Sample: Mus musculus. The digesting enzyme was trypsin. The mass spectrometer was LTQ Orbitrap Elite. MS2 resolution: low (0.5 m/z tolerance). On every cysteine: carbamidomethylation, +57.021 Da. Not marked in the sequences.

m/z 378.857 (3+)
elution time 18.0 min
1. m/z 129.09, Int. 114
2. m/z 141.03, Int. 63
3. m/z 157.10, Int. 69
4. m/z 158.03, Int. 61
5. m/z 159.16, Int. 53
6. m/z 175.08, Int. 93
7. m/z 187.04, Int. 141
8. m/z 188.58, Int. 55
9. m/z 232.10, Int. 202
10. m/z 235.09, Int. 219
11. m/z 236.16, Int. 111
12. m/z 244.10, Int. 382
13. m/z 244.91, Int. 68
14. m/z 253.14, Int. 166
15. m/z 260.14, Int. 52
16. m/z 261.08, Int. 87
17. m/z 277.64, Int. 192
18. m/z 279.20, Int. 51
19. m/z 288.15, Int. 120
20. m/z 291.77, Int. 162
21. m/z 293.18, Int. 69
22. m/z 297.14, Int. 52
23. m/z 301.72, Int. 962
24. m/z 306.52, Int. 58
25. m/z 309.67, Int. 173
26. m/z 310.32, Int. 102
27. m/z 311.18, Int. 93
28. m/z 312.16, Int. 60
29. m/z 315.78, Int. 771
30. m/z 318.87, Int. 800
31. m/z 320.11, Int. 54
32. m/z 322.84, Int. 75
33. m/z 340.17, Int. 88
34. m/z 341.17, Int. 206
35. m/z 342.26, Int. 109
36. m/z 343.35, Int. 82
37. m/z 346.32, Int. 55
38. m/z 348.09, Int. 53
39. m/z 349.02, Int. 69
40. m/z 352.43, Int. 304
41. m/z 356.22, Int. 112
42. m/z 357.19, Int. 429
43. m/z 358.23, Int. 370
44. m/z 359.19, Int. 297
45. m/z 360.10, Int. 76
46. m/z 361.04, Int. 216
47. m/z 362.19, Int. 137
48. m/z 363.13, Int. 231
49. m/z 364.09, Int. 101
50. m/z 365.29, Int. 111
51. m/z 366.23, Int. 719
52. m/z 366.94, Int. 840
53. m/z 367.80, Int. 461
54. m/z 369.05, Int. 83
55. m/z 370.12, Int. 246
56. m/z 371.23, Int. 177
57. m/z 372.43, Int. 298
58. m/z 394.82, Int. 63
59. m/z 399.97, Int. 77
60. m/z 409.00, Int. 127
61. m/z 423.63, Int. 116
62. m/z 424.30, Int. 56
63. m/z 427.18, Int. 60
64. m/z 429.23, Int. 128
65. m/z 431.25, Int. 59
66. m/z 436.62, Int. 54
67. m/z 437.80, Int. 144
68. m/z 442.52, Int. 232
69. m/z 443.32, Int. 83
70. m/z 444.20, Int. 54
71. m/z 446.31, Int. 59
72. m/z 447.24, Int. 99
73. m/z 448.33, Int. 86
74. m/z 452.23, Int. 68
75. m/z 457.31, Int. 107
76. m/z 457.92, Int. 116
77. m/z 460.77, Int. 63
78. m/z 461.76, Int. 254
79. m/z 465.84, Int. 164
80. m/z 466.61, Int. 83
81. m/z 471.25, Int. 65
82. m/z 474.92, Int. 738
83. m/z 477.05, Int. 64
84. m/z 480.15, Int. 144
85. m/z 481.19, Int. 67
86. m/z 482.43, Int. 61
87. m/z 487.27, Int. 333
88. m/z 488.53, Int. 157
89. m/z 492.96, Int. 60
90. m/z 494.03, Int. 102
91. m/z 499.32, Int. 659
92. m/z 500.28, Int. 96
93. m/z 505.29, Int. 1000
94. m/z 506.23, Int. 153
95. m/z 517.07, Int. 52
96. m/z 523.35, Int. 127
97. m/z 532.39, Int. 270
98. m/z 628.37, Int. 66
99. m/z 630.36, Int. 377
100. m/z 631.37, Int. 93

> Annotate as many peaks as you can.
175.08 y1+ +R; 232.10 y2+ +G; 505.29 y5+ +EGS; 253.14 y5++; 318.87 y6++ +M; 474.92 y9++ +KAI; 532.39 y10++ +D; 187.04 b2+ +AD; 499.32 b5+ +KAI; 630.36 b6+ +M; 315.78 b6++; 409.00 b8++ +EG; 500.28 b5+ isotope; 506.23 y5+ isotope; 631.37 b6+ isotope

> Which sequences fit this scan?
1. ADKAIMEGSGR [almost certain]